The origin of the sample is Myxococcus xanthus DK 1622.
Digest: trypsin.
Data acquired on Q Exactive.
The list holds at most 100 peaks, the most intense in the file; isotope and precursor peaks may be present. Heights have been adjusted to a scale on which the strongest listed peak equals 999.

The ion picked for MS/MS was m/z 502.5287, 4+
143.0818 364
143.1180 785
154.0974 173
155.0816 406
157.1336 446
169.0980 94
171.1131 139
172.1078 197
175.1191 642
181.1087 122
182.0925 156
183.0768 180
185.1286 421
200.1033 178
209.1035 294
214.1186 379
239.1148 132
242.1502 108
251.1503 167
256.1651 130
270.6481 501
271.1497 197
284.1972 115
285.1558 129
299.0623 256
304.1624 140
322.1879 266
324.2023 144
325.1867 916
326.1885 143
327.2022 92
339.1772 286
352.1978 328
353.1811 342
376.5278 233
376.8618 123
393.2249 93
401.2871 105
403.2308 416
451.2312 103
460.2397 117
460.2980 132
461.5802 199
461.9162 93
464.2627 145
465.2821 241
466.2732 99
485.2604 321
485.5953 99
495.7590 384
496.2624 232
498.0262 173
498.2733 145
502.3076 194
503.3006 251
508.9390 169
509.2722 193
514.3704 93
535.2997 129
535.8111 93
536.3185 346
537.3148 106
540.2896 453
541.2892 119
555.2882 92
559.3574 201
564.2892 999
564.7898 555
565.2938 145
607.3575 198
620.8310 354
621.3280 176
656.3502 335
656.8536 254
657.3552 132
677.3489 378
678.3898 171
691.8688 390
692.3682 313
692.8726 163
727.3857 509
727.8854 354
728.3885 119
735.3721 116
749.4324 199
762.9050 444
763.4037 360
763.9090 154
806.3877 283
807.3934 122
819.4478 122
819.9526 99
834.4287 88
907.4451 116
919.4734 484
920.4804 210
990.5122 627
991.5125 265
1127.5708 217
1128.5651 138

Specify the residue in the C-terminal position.
Arginine [R].

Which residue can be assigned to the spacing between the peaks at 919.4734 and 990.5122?
A gap of 71.0388 fits alanine (A), residue mass 71.0371.

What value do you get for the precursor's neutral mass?
Result 2006.086 Da; calc: (m/z − 1.00728) × 4.

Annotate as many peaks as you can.
143.0818 internal AA
143.1180 internal GI-CO
157.1336 internal LA-CO
171.1131 internal GI
172.1078 a2
175.1191 y1
181.1087 internal HA-CO
182.0925 b2-H2O
183.0768 b2-NH3
185.1286 internal LA
200.1033 b2
209.1035 internal HA
214.1186 internal AAA
239.1148 b3-H2O
242.1502 internal AGI
251.1503 internal LH
256.1651 internal LAA
270.6481 y4(2+)
271.1497 y4(2+) isotope
284.1972 internal GIL
285.1558 internal AAAA
304.1624 y2
322.1879 internal ALH
327.2022 internal LAAA
339.1772 y5(2+)
352.1978 b4-H2O
353.1811 b4-NH3
376.5278 y9(3+)
376.8618 y9(3+) isotope
393.2249 internal AALH
403.2308 y3
451.2312 y7-H2O(2+)
460.2397 y7(2+)
461.5802 y12(3+)
461.9162 y12(3+) isotope
465.2821 b5-H2O
485.2604 y13(3+)
485.5953 y13(3+) isotope
495.7590 y8(2+)
496.2624 y8(2+) isotope
498.0262 parent-H2O(4+)
498.2733 parent-NH3(4+)
508.9390 y14(3+)
509.2722 y14(3+) isotope
535.8111 b12-H2O(2+)
536.3185 b6-H2O
540.2896 y4
541.2892 y4 isotope
555.2882 y9-H2O(2+)
564.2892 y9(2+)
564.7898 y9(2+) isotope
565.2938 y9(2+) 2nd isotope
607.3575 b7-H2O
620.8310 y10(2+)
621.3280 y10(2+) isotope
656.3502 y11(2+)
656.8536 y11(2+) isotope
657.3552 y11(2+) 2nd isotope
677.3489 y5
678.3898 b8-H2O
691.8688 y12(2+)
692.3682 y12(2+) isotope
692.8726 y12(2+) 2nd isotope
727.3857 y13(2+)
727.8854 y13(2+) isotope
728.3885 y13(2+) 2nd isotope
749.4324 b9-H2O
762.9050 y14(2+)
763.4037 y14(2+) isotope
763.9090 y14(2+) 2nd isotope
806.3877 y6
807.3934 y6 isotope
819.4478 y15(2+)
819.9526 y15(2+) isotope
919.4734 y7
920.4804 y7 isotope
990.5122 y8
991.5125 y8 isotope
1127.5708 y9
1128.5651 y9 isotope

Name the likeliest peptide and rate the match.
QAGILAAAALHALEHHVER
Confidence in the match: 99%

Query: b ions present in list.
b2.

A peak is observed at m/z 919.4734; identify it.
m/z 919.4734, ion y7, the last 7 residues (LEHHVER), charge 1+.

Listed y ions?
y1, y2, y3, y4, y5, y6, y7, y8, y9, y10, y11, y12, y13, y14 and y15.

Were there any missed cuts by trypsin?
No missed sites.